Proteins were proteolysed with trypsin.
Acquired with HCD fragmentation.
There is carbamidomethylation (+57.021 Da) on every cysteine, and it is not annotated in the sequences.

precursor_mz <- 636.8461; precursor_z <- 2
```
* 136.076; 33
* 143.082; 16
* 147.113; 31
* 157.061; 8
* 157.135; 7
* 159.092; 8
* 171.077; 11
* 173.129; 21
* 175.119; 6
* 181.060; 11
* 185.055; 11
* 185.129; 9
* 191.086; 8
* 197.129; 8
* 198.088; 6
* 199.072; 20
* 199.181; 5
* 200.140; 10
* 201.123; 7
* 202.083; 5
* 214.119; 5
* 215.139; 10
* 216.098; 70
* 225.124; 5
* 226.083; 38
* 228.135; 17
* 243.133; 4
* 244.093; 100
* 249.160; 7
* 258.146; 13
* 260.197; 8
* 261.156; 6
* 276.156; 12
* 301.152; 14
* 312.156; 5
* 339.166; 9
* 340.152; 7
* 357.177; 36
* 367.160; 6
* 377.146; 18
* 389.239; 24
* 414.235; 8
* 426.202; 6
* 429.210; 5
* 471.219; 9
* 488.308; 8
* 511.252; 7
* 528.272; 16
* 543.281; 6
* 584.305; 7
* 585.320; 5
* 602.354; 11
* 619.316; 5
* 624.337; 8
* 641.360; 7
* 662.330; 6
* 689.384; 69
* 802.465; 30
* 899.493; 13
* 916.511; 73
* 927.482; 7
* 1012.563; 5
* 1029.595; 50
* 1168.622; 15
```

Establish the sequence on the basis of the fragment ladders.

For precursor m/z 636.8461 and charge 2+: neutral mass 1271.678 Da.

y-ion ladder, read starting at the C-terminus, from H2O plus a proton (19.018):
y1 147.113: +128.095 = K
y2 276.156: +129.043 = E
y3 389.239: +113.083 = L/I
y4 488.308: +99.069 = V
y5 602.354: +114.046 = N
y6 689.384: +87.030 = S
y7 802.465: +113.081 = L/I
y8 916.511: +114.046 = N
y9 1029.595: +113.084 = L/I
Remaining mass between the last y ion and MH+: 243.09 = tentatively D + Q, or E + N, or G + W, order unknown

From the N-terminus, the b series, with one proton (1.007) as its origin:
b2 244.093: +243.086 = tentatively D + Q, or E + N, or G + W, order unknown
b3 357.177: +113.084 = L/I
b4 471.219: +114.042 = N
b5 584.305: +113.086 = L/I

From these steps alone: <243.086>LNLSNVLEK. Mass does not tell L from I, so L stands for either.

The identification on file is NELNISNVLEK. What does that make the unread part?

- NE: calculated 243.086, observed 243.086
Peptide mass: 1271.672 Da (calculated).

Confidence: almost certain, 99%
Labelled peaks: 147.113 (y1), 173.129 (internal-IS-CO), 200.140 (internal-LN-CO), 201.123 (internal-IS), 202.083 (internal-SN), 214.119 (internal-NV), 215.139 (internal-EL-CO), 216.098 (a2), 225.124 (internal-EL-H2O), 226.083 (b2-H2O), 228.135 (internal-LN), 243.133 (internal-EL), 244.093 (b2), 258.146 (y2-H2O), 276.156 (y2), 301.152 (internal-SNV), 339.166 (b3-H2O), 340.152 (b3-NH3), 357.177 (b3), 389.239 (y3), 414.235 (internal-ISNV), 429.210 (internal-NISN), 471.219 (b4), 488.308 (y4), 584.305 (b5), 585.320 (y5-NH3), 602.354 (y5), 689.384 (y6), 802.465 (y7), 916.511 (y8), 1012.563 (y9-NH3), 1029.595 (y9)